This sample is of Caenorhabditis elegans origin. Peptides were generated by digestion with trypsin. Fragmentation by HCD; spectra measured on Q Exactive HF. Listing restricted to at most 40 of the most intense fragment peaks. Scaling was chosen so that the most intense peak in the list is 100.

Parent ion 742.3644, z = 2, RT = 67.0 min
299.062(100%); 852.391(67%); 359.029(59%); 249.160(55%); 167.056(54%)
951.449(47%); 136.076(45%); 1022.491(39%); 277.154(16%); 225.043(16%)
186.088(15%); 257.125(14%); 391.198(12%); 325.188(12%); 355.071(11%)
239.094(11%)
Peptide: IYNAAVASNC[+57.0215]SVSK (0.90)
Modifications: carbamidomethylation on C10
Elemental formula: C62H102N18O22S
Monoisotopic mass: 1482.7137 Da
Error: +0.4 ppm
Cleavages seen: 5 of 13
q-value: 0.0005
Fragment annotation: 136.08 [imm Y]; 186.09 [internal NA]; 249.16 [a2]; 257.13 [internal NAA]; 277.15 [b2]; 391.20 [b3]; 852.39 [y8]; 951.45 [y9]; 1022.49 [y10]